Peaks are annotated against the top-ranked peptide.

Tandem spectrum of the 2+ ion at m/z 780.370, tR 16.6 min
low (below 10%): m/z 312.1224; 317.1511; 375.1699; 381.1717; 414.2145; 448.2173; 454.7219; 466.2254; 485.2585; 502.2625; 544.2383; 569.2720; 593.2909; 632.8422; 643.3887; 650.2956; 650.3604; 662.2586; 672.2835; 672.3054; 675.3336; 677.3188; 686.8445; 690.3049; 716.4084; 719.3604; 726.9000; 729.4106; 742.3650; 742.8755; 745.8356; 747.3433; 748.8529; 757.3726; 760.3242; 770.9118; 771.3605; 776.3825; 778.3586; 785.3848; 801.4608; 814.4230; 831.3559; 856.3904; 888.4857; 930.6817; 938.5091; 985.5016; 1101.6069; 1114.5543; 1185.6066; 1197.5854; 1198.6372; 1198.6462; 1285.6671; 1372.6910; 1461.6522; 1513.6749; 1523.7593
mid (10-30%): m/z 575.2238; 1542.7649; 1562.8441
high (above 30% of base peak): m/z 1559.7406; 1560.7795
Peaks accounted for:
ion	m/z
y4	448.2173
y6 +HS	672.3054
y7 +L	785.3848
y9 +SI	985.5016
y10 +E	1114.5543
y11 +A	1185.6066
y11^2	593.2909
b5	575.2238
b6 +S	662.2586
precursor-H2O^2	771.3605
Suggested sequence: (cam)-STEAESILHSEGSR (0.35)
Precursor neutral mass: 1558.725 Da

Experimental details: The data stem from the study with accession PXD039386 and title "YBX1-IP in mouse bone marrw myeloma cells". Sample from Mus musculus. Enzyme used for proteolysis: trypsin. Acquisition details: instrument Q Exactive HF, fragmentation CID.